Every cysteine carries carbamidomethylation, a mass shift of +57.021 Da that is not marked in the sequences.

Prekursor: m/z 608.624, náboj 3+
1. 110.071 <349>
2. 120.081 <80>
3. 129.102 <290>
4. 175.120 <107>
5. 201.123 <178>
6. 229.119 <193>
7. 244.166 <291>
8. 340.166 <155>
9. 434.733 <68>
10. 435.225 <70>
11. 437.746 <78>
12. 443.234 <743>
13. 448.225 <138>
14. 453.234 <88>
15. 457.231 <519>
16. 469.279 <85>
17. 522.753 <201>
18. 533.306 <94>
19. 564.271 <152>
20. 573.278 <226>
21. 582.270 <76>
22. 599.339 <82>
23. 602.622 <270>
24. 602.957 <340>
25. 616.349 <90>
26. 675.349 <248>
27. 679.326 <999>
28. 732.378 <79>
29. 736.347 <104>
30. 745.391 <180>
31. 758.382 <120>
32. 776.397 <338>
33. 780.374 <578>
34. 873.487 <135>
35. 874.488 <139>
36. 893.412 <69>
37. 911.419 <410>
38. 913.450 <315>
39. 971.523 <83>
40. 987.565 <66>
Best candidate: FERLETHMTPEMFR
Reliability: very strong, 99%
Theoretical neutral mass: 1822.8495 Da
Cleavages seen: 8 of 13
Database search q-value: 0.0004
Species: Homo sapiens
Stretches of unproven order: F1-E5, M12-F13
Peak assignments: 110.071 (imm(H)), 120.081 (imm(F)), 175.120 (y(1)), 340.166 (y(5)(2+)), 448.225 (b(7)-18(2+)), 453.234 (y(3)), 457.231 (b(7)(2+)), 522.753 (b(8)(2+)), 573.278 (b(9)(2+)), 582.270 (y(4)), 602.622 (p-18(3+)), 602.957 (p-17(3+)), 675.349 (b(5)), 679.326 (y(5)), 758.382 (b(6)-18), 776.397 (b(6)), 780.374 (y(6)), 893.412 (y(7)-18), 911.419 (y(7)), 913.450 (b(7))
Probable co-eluting peptide: DLLKEFPQPK, charge 2, m/z 607.84; its peaks: 229.119 (b(2)), 244.166 (y(2)), 469.279 (y(4)), 599.339 (b(5)), 616.349 (y(5)), 745.391 (y(6)), 873.487 (y(7)), 971.523 (b(8))

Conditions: Source species: Homo sapiens. Sample details: strain: HepG2; material: cell lysate; extract: biotinylated RNA probe streptavidin pull-down; fraction: gel band 03. Proteins were digested with trypsin. The data come from Orbitrap Fusion Lumos.